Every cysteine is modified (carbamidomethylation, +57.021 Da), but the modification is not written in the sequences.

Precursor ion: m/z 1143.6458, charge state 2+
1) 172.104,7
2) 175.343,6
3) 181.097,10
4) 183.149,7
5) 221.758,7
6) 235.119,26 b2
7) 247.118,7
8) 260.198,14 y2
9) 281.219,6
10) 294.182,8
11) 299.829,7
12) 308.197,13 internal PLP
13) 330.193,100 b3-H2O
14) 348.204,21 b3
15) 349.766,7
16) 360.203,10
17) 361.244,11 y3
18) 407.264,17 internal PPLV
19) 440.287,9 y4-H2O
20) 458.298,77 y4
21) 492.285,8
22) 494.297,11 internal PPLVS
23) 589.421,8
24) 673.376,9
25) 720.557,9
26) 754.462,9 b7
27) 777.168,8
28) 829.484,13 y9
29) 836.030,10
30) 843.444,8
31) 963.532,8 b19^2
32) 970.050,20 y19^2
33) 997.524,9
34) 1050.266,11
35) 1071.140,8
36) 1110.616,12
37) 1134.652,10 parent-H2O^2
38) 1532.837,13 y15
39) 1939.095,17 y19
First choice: HPLPPLVSVE[Methyl]NFISAGGVPTLK
Match confidence: 35%
Alternative assignments: something else 65%

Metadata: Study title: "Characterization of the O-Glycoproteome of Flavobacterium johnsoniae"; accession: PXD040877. Origin (species): Flavobacterium johnsoniae UW101. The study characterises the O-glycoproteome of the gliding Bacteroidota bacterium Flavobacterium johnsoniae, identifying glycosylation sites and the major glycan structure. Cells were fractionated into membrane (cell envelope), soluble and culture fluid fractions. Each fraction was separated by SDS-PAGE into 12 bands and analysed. The sample: strain: UW101; extract: SDS-PAGE gel bands, trypsin digest. Proteins were digested with trypsin. Instrument of acquisition: Orbitrap Fusion Lumos.